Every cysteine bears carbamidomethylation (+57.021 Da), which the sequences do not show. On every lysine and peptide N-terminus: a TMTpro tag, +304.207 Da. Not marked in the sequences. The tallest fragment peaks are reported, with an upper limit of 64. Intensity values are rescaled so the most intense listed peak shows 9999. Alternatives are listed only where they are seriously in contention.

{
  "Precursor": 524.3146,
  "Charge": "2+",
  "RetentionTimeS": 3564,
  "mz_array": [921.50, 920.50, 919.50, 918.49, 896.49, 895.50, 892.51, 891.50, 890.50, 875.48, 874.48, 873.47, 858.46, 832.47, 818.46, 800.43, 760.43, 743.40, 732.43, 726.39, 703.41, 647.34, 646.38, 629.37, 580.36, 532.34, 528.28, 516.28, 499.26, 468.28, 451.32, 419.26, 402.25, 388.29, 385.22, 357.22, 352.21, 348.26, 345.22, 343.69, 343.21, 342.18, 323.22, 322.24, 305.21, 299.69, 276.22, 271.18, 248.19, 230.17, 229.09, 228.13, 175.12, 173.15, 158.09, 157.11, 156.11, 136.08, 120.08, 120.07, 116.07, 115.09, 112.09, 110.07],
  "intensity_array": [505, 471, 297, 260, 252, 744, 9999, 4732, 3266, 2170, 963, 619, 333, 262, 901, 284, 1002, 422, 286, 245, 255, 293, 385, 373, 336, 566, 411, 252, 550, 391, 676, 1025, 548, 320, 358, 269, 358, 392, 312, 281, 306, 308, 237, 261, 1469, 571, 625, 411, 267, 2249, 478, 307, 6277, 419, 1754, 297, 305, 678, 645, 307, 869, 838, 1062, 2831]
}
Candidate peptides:
  NLNGGLR (confidence 99%)
Mods: only the fixed ones; Calculated mass: 1046.6157 Da; Precursor error: -1.0 ppm; Share of listed intensity explained: 31%; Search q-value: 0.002; Source protein: DNA mismatch repair protein Msh6 (MSH6, P52701); Residues: 71-77; Taxon: Homo sapiens; Order not fixed by the main ion series: none
Explained peaks: Imm-R-NH3 112.09; y1-H2O 157.11; y1-NH3 158.09; y1 175.12; internal GGL 228.13; internal NGG 229.09; y2-NH3 271.18; tag ion 305.21; internal LNGG 342.18; y3 345.22; y4-NH3 385.22; y4 402.25; b1 419.26; y5-NH3 499.26; y5 516.28; b2 532.34; y6 629.37; b3 646.38; b4 703.41; a5 732.43; b5-NH3 743.40; b5 760.43

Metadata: Sample origin: Homo sapiens. The peptides result from digestion with trypsin. Mass spectrometer Orbitrap Exploris 480, fragmentation HCD.